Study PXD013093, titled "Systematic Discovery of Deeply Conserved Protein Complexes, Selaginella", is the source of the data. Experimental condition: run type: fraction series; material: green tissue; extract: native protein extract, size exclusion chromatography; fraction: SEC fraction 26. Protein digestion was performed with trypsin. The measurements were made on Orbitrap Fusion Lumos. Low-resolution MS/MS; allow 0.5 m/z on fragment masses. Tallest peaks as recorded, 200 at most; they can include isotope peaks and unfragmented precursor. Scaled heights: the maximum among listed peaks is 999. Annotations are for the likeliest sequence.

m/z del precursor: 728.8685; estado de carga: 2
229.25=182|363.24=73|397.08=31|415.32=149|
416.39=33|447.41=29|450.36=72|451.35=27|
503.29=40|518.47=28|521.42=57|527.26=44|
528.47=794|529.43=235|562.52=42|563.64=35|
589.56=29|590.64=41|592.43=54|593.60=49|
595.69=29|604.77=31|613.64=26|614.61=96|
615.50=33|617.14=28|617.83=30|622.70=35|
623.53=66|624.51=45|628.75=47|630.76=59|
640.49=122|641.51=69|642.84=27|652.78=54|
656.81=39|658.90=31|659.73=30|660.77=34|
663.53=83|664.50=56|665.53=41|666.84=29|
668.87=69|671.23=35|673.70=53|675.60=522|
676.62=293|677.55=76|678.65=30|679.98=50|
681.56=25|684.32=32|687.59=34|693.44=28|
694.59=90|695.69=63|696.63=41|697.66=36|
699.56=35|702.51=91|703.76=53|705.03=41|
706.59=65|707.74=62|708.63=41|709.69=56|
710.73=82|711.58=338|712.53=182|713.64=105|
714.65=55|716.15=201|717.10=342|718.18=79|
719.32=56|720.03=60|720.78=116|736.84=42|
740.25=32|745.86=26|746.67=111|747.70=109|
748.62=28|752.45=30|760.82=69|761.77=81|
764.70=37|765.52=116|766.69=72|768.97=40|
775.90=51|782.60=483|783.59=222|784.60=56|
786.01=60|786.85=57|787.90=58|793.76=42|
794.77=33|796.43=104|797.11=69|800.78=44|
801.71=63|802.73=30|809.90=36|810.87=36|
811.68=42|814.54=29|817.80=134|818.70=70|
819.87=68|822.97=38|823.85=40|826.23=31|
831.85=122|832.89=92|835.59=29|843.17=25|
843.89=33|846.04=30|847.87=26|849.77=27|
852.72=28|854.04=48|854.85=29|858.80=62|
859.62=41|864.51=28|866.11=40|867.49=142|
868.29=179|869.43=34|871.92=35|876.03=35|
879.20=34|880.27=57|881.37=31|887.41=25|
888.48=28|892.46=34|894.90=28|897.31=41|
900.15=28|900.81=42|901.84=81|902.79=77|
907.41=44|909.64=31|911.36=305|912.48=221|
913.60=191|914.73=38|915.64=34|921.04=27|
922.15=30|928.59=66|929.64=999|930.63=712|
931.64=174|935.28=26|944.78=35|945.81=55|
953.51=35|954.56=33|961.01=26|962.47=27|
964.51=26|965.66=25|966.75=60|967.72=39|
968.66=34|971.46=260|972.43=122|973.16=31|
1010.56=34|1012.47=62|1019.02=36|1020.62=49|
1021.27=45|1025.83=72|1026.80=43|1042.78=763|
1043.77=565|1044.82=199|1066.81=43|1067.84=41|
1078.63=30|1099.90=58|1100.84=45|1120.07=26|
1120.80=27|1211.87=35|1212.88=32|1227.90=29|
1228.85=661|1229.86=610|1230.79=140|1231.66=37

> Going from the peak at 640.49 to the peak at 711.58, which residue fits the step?
The step is 71.09; alanine (A) has residue mass 71.04 and matches it.

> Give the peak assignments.
y2 at 229.25, y4 at 415.32, y5 at 528.47, y6 at 675.60, y7 at 746.67, y8 at 817.80, y10 at 1044.82, b6 at 640.49, b7 at 711.58, b8 at 782.60, b9 at 929.64, b10 at 1042.78, b12 at 1228.85, b7-NH3 at 694.59, b8-NH3 at 765.52, y4 13C at 416.39, y5 13C at 529.43, y6 13C at 676.62, b7 13C at 712.53, b8-NH3 13C at 766.69, b8 13C at 783.59, y8 13C at 818.70, b10 13C at 1043.77, b12 13C at 1229.86

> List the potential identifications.
EGPENIAAFIGEPL (very strong, 99%)

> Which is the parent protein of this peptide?
Aminotransferase (SELMODRAFT_270846, D8RGS2), residues 216 to 229 (not unique: other genes encoding it, 1).

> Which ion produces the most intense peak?
It is b9 at m/z 929.64: the first 9 residues (EGPENIAAF), charge 1+.

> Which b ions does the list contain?
b6, b7, b8, b9, b10 and b12.